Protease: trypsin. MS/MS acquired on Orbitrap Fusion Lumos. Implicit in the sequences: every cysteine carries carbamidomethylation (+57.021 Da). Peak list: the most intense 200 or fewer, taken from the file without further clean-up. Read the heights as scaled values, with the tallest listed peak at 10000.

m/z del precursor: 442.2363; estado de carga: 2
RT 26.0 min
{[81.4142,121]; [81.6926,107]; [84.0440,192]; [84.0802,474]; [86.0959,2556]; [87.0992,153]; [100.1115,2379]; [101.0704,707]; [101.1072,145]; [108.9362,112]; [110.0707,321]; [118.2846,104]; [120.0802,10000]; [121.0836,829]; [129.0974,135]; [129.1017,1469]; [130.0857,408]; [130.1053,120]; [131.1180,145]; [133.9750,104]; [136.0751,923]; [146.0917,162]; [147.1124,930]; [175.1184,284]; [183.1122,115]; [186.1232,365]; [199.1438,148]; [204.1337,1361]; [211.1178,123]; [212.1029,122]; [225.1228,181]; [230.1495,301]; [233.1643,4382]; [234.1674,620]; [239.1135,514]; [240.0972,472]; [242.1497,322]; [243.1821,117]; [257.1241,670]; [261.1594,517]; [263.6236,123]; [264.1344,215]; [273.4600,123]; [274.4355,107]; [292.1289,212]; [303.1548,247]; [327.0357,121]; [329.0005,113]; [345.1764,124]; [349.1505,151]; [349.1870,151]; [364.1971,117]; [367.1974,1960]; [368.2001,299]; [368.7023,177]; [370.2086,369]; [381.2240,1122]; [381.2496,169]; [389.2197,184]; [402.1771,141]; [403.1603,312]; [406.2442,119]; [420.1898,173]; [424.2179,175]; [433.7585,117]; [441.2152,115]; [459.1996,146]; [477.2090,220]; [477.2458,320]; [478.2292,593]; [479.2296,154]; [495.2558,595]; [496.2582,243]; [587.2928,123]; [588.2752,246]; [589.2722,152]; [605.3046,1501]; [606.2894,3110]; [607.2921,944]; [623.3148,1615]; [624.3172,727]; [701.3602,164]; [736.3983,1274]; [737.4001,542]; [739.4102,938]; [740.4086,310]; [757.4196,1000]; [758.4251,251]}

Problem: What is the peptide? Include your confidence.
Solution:
1) FLQQYGK: firm, 99%

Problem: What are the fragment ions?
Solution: Imm-Q-17 at 84.0440, Imm-K-17 at 84.0802, Imm-L/I at 86.0959, Imm-L/I M+1 at 87.0992, Imm-Q at 101.0704, Imm-K at 101.1072, Imm-F at 120.0802, Imm-F M+1 at 121.0836, y1-18 at 129.1017, y1-17 at 130.0857, y1-18 M+1 at 130.1053, Imm-Y at 136.0751, y1 at 147.1124, y2-18 at 186.1232, y2 at 204.1337, a2 at 233.1643, a2 M+1 at 234.1674, int LQ at 242.1497, int QQ at 257.1241, b2 at 261.1594, int QY-28 at 264.1344, int QY at 292.1289, int QYG at 349.1505, y3-18 at 349.1870, y3 at 367.1974, y3 M+1 at 368.2001, int LQQ at 370.2086, b3 at 389.2197, int QQY at 420.1898, int QQYG at 477.2090, y4-18 at 477.2458, y4-17 at 478.2292, y4-17 M+1 at 479.2296, y4 at 495.2558, y4 M+1 at 496.2582, y5-17 at 606.2894, y5-17 M+1 at 607.2921, y5 at 623.3148, y5 M+1 at 624.3172, y6 at 736.3983, y6 M+1 at 737.4001

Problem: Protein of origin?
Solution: Trypsin (CTM58_04345, A0A2M8TTV5), residues 35 to 41; number of other genes with the same peptide: 13.

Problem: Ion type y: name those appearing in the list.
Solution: y1, y2, y3, y4, y5 and y6.

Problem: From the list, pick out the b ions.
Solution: b2 and b3.

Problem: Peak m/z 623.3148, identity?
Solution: m/z 623.3148 is labelled y5, which refers to the last 5 residues (QQYGK), charge 1+.